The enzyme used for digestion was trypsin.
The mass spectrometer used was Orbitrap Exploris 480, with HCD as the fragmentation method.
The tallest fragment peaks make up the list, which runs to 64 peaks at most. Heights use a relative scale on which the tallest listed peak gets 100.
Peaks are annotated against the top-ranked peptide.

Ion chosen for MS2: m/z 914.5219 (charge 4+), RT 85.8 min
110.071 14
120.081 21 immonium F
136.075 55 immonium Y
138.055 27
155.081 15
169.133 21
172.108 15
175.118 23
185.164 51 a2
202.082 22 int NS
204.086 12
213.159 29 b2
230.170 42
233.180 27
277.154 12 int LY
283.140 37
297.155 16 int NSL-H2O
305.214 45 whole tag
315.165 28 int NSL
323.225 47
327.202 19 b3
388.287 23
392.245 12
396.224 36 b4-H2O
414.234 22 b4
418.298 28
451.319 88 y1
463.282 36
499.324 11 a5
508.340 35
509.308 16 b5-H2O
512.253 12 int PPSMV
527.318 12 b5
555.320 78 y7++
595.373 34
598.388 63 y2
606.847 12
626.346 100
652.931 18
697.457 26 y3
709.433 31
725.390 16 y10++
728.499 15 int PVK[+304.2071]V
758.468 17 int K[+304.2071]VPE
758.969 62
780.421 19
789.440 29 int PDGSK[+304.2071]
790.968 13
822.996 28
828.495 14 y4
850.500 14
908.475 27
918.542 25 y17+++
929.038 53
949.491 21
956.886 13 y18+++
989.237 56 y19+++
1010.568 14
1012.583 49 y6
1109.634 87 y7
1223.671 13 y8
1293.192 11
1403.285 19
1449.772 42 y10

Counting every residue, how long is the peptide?
Its length is 25 residues.

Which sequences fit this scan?
LVNSLYPDGSK[+304.2071]PVK[+304.2071]VPENPPSMVFK[+304.2071]
Reliability: 0.99

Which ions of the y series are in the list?
y1, y2, y3, y4, y6, y7, y8, y10, y17, y18 and y19.